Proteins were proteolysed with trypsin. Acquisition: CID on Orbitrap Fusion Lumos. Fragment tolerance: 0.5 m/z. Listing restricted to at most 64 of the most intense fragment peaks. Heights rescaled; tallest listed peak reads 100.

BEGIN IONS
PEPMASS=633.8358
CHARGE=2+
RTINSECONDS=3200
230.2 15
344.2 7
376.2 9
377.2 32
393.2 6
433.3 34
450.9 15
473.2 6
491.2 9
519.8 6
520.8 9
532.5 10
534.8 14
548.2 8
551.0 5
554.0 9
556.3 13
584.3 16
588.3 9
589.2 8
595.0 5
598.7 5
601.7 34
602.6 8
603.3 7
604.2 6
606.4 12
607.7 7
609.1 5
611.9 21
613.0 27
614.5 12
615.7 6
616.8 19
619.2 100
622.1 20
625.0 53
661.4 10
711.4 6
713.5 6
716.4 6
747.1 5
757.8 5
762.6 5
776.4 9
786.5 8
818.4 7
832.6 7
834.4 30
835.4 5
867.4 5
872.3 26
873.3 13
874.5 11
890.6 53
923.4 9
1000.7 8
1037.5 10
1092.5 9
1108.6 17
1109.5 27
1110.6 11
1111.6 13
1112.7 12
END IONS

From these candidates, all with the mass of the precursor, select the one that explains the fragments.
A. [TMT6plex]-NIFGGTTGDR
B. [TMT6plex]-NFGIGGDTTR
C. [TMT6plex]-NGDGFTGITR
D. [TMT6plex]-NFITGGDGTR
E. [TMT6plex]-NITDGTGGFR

The answer is [TMT6plex]-NFGIGGDTTR, option B.

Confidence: confident
Assigned peaks: 377.2 y3, 606.4 y6, 776.4 y8, 923.4 y9, 344.2 b1, 491.2 b2, 548.2 b3, 661.4 b4, 890.6 b7, 1092.5 b9, 625.0 p-H2O^2+